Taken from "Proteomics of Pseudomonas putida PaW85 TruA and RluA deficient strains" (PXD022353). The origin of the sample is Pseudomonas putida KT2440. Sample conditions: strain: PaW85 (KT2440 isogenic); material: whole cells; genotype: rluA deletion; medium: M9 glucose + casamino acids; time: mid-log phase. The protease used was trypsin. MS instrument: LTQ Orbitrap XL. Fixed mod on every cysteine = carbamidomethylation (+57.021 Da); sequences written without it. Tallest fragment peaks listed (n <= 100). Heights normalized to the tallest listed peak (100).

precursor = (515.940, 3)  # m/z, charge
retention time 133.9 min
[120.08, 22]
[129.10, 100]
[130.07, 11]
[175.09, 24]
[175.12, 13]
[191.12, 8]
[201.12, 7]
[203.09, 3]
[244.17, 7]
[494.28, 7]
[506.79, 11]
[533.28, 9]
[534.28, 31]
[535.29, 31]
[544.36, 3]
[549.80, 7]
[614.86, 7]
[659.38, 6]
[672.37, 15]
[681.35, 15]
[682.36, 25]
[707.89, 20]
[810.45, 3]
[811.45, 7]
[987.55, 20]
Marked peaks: 175.09 -> a2 | 175.12 -> y1 | 203.09 -> b2 | 494.28 -> y8(2+) | 544.36 -> y4 | 549.80 -> y9-NH3(2+) | 614.86 -> y10(2+) | 659.38 -> y5 | 672.37 -> y11(2+) | 707.89 -> y12(2+) | 987.55 -> y8
Top candidate: MADLQSQLDKLQR (99%)
PTMs: none | Elemental formula: C64H112N20O22S | Backbone bonds with an ion: 7 of 12 | Protein: Motility protein fimV (fimV, Q88LE1) | Protein's organism: Pseudomonas putida | Observed mass: 1544.798 Da